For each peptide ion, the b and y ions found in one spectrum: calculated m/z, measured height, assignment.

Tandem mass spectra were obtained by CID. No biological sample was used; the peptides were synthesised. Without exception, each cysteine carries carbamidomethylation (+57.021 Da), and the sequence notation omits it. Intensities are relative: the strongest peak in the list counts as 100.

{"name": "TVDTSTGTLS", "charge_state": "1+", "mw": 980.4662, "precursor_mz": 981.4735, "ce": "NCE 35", "ms2": [[876.431, 100, "b9"], [763.347, 27, "b8"], [781.357, 12, "y8"], [478.251, 8, "y5"], [666.330, 6, "y7"], [565.283, 4, "y6"], [605.278, 4, "b6"], [662.299, 4, "b7"]]}

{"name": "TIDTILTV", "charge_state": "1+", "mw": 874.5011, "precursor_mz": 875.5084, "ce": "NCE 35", "ms2": [[758.429, 100, "b7"], [657.382, 82, "b6"], [544.298, 61, "b5"], [431.214, 12, "b4"], [661.377, 12, "y6"], [330.166, 8, "b3"], [546.350, 4, "y5"], [445.302, 3, "y4"], [774.461, 3, "y7"], [332.218, 1, "y3"]]}

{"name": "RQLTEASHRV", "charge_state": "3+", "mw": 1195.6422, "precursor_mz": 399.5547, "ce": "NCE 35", "ms2": [[393.709, 100, "b7^2"], [569.315, 85, "y5"], [498.278, 66, "y4"], [285.167, 58, "b2"], [628.341, 50, "b5"], [499.299, 42, "b4"], [350.193, 41, "b6^2"], [249.643, 29, "y4^2"], [411.246, 27, "y3"], [349.683, 23, "y6^2"], [540.289, 19, "b9^2"], [698.358, 19, "y6"], [206.127, 14, "y3^2"], [699.378, 14, "b6"], [274.187, 10, "y2"], [520.778, 10, "y9^2"], [199.629, 5, "b3^2"], [462.238, 4, "b8^2"], [118.086, 3, "y1"], [143.087, 3, "b2^2"], [314.674, 2, "b5^2"], [799.406, 2, "y7"]]}

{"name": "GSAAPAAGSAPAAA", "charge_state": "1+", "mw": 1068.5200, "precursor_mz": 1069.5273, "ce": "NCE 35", "ms2": [[741.353, 100, "b10"], [783.400, 82, "y10"], [980.480, 72, "b13"], [909.442, 19, "b12"], [854.437, 17, "y11"], [670.315, 15, "b9"], [455.225, 8, "b6"], [526.262, 7, "b7"], [615.310, 7, "y8"], [544.273, 5, "y7"], [583.283, 4, "b8"], [925.474, 4, "y12"], [329.182, 3, "y4"], [400.219, 3, "y5"], [838.405, 3, "b11"], [384.188, 1, "b5"]]}